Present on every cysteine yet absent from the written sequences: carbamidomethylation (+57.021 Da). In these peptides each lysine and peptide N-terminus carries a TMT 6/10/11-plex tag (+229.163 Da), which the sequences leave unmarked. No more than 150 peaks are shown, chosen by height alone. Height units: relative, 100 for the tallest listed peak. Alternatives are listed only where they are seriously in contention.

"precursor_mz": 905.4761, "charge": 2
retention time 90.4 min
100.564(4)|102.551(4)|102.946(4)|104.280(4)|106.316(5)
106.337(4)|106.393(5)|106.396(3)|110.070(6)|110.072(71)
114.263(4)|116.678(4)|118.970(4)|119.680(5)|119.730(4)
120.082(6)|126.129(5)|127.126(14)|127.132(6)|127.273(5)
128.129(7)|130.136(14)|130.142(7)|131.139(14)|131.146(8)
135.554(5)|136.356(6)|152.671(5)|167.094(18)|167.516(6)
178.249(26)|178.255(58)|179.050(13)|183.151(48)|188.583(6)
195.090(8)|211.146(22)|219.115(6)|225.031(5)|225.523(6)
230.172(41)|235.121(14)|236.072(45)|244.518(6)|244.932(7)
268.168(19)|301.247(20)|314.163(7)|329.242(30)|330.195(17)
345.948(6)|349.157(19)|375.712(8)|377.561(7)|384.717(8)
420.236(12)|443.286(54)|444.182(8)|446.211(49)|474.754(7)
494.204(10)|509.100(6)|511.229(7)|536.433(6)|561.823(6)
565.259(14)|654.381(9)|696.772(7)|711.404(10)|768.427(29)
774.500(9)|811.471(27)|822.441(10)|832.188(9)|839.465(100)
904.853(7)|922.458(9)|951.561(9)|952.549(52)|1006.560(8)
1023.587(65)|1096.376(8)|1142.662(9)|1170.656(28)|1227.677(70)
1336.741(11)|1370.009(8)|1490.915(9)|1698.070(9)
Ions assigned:
| m/z | ion |
|---|---|
| 179.050 | y1 |
| 236.072 | y2 |
| 349.157 | y3 |
| 446.211 | y4 |
| 329.242 | b1 |
| 443.286 | b2 |
| 654.381 | b4 |
| 711.404 | b5 |
| 768.427 | b6 |
| 839.465 | b7 |
| 952.549 | b8 |
| 1023.587 | b9 |
| 1170.656 | b10 |
| 1227.677 | b11 |
| 822.441 | b7-NH3 |
| 1006.560 | b9-NH3 |
| 301.247 | a1 |
| 811.471 | a7 |
| 1142.662 | a10 |
| 167.094 | internal GH-CO |
| 183.151 | internal PL-CO |
| 195.090 | internal GH |
| 211.146 | internal PL |
| 219.115 | internal AF |
| 235.121 | internal HP |
| 268.168 | internal PLG |
| 110.072 | H immonium |
| 120.082 | F immonium |
| 230.172 | tag ion |
| 126.129 | tag reporter |
| 127.126 | tag reporter |
| 127.132 | tag reporter |
| 128.129 | tag reporter |
| 130.136 | tag reporter |
| 130.142 | tag reporter |
| 131.139 | tag reporter |
| 131.146 | tag reporter |
Peptide call: VNPNGGAIAFGHPLGC
Reliability: very strong, 99%
Other possibilities: none in contention
Mods: only the fixed ones | Molecular formula: C77[13C]4H125N22[15N]O22S | Precursor mass error: +10.0 ppm | Matched intensity: 70% | Bonds covered: 14 of 15 | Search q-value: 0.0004 | Observed mass: 1808.938 Da | Stretches of unproven order: P3-N4

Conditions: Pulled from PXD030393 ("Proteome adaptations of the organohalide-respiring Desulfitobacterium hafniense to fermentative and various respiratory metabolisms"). Organism of origin: Desulfitobacterium hafniense DCB-2. Conditions of this sample: strain: DCB-2; material: cells; extract: OFF-Gel peptide fraction; fraction: 09. Protease for the digest: trypsin. The peptide ions were fragmented by HCD; the mass spectrometer was Orbitrap Fusion Lumos.